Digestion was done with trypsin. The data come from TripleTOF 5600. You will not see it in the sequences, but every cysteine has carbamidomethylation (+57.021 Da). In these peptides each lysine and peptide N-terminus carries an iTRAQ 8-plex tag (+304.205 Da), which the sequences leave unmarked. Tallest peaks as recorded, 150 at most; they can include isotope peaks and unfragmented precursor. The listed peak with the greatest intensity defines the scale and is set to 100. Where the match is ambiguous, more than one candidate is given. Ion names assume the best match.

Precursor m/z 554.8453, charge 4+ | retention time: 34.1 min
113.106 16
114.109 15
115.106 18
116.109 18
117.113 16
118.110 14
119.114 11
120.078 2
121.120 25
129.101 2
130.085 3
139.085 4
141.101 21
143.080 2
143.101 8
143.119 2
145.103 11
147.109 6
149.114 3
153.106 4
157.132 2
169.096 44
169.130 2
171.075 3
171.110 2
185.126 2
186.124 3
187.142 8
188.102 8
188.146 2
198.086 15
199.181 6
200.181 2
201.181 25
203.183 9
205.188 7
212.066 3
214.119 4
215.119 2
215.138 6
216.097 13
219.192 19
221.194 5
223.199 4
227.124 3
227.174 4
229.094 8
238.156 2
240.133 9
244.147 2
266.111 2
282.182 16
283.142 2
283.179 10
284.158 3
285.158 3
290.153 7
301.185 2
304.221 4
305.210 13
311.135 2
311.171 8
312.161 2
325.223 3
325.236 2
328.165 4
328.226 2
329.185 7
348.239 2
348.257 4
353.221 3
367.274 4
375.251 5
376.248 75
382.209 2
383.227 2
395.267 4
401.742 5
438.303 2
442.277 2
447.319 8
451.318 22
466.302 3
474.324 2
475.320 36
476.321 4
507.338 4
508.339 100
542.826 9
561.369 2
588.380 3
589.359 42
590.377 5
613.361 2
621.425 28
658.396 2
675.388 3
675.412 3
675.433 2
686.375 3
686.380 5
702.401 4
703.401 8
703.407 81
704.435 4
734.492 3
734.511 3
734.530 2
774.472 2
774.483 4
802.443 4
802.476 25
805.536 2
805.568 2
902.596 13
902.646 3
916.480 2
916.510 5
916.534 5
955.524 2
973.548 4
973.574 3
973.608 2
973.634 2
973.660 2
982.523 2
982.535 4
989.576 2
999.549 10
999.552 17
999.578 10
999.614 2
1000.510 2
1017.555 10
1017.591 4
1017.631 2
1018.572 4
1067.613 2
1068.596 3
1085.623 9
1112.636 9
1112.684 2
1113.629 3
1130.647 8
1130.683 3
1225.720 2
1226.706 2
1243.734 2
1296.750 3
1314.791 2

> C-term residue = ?
Lysine (K)

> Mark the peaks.
113.106: tag reporter, 114.109: tag reporter, 115.106: tag reporter, 116.109: tag reporter, 117.113: tag reporter, 118.110: tag reporter, 119.114: tag reporter, 121.120: tag reporter, 141.101: internal AP-CO, 157.132: internal IA-CO, 169.096: internal AP, 185.126: internal IA, 186.124: internal VN-CO, 187.142: internal TI-CO, 188.102: internal NT-CO, 188.146: internal TI-CO 13C, 198.086: internal NT-H2O, 199.181: internal II-CO, 214.119: internal VN, 215.138: internal TI, 216.097: internal NT, 227.174: internal II, 229.094: internal NN, 240.133: internal APA, 282.182: internal IAP, 305.210: cleaved tag, 348.257: a(1), 376.248: b(1), 395.267: internal IIAP, 447.319: a(2), 451.318: y(1), 475.320: b(2), 476.321: b(2) 13C, 508.339: y(2), 561.369: a(3), 589.359: b(3), 621.425: y(3), 675.412: a(4), 686.375: b(4)-NH3, 703.407: b(4), 734.511: y(4), 774.472: a(5), 802.476: b(5), 805.536: y(5), 902.596: y(6), 916.510: b(6), 973.634: y(7), 999.552: b(7)-H2O, 1017.555: b(7), 1112.636: b(8)-H2O, 1113.629: b(8)-H2O 13C, 1130.647: b(8), 1225.720: b(9)-H2O, 1226.706: b(9)-NH3, 1243.734: b(9), 1296.750: b(10)-H2O, 1314.791: b(10)

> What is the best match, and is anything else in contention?
AVNNVNTIIAPALIGK (confident)

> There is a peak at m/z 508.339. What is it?
The ion y(2) gives the peak at m/z 508.339; it corresponds to the last 2 residues (GK), charge 1+.

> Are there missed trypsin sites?
No, none.